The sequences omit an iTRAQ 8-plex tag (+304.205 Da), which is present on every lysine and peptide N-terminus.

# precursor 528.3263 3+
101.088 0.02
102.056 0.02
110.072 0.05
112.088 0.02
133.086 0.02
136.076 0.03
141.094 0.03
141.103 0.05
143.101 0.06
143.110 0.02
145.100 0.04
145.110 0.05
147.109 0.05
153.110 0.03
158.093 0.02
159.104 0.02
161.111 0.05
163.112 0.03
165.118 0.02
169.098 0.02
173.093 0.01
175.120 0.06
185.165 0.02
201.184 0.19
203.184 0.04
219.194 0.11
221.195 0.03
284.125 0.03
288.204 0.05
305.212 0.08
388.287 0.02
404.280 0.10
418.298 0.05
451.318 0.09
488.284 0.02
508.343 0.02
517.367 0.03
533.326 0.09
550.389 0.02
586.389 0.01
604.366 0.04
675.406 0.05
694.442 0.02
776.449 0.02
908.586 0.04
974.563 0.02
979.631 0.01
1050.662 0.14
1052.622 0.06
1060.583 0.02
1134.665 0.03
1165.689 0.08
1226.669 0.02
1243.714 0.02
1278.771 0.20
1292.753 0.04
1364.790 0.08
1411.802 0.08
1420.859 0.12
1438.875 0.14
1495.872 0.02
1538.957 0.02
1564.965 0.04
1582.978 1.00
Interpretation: IDAATLKSR
Confidence: 99%
Modifications: only the fixed ones
Precursor mass error: -5.9 ppm
Matched intensity: 42%
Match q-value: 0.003
Source protein: Fibrinogen gamma chain (FGG, P02679)
Residues: 105-113
Protein's organism: Homo sapiens
Fragment assignments:
immonium R-NH3	112.088
y1-NH3	158.093
y1	175.120
cleaved tag	305.212
b1	418.298
b2	533.326
b3	604.366
b4	675.406
b5	776.449
y5	908.586
y6	979.631
y7	1050.662
y8	1165.689
prec	1582.978

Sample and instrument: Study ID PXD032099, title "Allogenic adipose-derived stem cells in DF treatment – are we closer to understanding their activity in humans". Sample organism: Homo sapiens. Conditions of this sample: material: wound scraping; clinical group: neuropathic diabetic foot ulcer. Cleavage enzyme: trypsin. Instrument for these spectra: Q Exactive. Processing: isotope clusters collapsed and converted to charge 1; other peaks left as measured.